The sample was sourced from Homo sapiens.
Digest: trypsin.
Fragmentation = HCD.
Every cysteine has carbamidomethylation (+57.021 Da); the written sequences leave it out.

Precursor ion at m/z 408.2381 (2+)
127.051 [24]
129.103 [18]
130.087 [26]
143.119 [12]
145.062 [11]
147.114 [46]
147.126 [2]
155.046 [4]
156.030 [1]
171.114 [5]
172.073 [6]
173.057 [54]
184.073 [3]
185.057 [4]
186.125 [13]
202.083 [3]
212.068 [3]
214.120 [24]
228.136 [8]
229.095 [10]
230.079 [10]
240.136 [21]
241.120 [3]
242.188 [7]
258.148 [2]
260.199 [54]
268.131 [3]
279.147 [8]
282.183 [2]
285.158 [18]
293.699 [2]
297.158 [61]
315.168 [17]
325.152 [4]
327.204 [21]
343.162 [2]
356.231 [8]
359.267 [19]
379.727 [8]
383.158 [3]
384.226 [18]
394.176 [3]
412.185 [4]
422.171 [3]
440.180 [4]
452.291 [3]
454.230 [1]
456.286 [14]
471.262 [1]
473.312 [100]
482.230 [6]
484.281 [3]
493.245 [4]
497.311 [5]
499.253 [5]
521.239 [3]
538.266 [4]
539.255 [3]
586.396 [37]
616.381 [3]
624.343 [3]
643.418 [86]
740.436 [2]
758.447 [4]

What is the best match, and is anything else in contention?
GN[Deamidated]GINVLK
Confidence: confident

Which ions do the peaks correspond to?
y1+ 147.11
y2+ 260.20
y3+ 359.27
y4+ 473.31
y5+ 586.40
y5++ 293.70
y6+ 643.42
y7+ 758.45
y7++ 379.73
b2+ 173.06
b3+ 230.08
b4+ 343.16
y1-H2O+ 129.10
y1-NH3+ 130.09
y2-H2O+ 242.19
y4-NH3+ 456.29
b2-H2O+ 155.05
b2-NH3+ 156.03
b3-H2O+ 212.07
b4-H2O+ 325.15
b5-NH3+ 440.18
b6-H2O+ 538.27
b6-NH3+ 539.26
a2+ 145.06
a3+ 202.08
a4+ 315.17
int GI-CO 143.12
int GI 171.11
int NV-CO 186.13
int NV 214.12
int IN 228.14
int GIN 285.16
int INV 327.20
int GINV 384.23

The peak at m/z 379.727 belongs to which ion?
Peak at m/z 379.727, assigned y7++: the last 7 residues (NGINVLK), charge 2+.

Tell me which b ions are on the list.
b2, b3 and b4.

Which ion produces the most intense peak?
The ion at m/z 473.312 is y4+, corresponding to the last 4 residues (NVLK), charge 1+.